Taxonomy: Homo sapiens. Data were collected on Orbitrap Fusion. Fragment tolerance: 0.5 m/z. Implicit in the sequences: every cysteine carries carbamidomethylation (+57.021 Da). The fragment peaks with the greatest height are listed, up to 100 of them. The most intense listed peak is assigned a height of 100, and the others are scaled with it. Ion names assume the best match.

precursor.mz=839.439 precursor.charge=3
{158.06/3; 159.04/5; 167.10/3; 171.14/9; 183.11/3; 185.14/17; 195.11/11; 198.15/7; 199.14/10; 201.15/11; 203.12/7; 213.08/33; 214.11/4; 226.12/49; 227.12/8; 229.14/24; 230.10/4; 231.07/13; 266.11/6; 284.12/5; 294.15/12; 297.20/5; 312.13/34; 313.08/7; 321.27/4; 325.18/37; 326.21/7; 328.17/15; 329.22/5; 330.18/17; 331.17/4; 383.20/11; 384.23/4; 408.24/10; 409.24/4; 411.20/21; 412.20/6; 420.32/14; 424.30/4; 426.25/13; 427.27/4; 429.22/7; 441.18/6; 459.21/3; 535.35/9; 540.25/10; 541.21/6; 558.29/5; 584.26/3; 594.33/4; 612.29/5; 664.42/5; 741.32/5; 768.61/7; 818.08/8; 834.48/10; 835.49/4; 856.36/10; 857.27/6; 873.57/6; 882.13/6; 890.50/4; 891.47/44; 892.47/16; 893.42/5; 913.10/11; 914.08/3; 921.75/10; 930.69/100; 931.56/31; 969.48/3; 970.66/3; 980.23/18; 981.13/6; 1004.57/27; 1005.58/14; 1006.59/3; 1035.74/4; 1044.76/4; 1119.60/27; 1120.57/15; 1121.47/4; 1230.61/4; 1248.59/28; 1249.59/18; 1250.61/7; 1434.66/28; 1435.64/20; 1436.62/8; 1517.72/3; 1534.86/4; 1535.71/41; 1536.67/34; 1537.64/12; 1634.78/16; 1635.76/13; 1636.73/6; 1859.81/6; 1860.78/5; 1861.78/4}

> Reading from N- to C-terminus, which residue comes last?
The residue is arginine (R).

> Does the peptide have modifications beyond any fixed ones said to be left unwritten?
Yes, the peptide has a heavy SILAC label on K21 and a heavy SILAC label on R22.

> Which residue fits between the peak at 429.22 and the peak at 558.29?
Here the gap is 129.07, a match for glutamate (E) with its residue mass of 129.04.

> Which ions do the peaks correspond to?
185.14 → y1
321.27 → y2
420.32 → y3
535.35 → y4
664.42 → y5
834.48 → y7
891.47 → y8
1004.57 → y9
1119.60 → y10
1248.59 → y11
1434.66 → y12
1535.71 → y13
768.61 → y13(2+)
1634.78 → y14
818.08 → y14(2+)
882.13 → y15(2+)
1859.81 → y16
930.69 → y16(2+)
980.23 → y17(2+)
1044.76 → y18(2+)
231.07 → b2
330.18 → b3
429.22 → b4
558.29 → b5
167.10 → y1-H2O
1230.61 → y11-H2O
1517.72 → y13-H2O
213.08 → b2-H2O
312.13 → b3-H2O
411.20 → b4-H2O
540.25 → b5-H2O
203.12 → a2
159.04 → immonium W
412.20 → b4-H2O isotope
835.49 → y7 isotope
892.47 → y8 isotope
1005.58 → y9 isotope
1120.57 → y10 isotope
1249.59 → y11 isotope
1435.64 → y12 isotope
1536.67 → y13 isotope
1635.76 → y14 isotope
1860.78 → y16 isotope

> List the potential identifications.
ETVVEVPQVTWEDIGGLEDVK(+8.01)R(+10.01)
Conf.: 99%

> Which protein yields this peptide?
Transitional endoplasmic reticulum ATPase (VCP, P55072), residues 466 to 487.

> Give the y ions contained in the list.
y1, y2, y3, y4, y5, y7, y8, y9, y10, y11, y12, y13, y14, y15, y16, y17 and y18.

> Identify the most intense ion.
The peak at m/z 930.69 comes from y16(2+), that is, the last 16 residues (PQVTWEDIGGLEDVKR), charge 2+.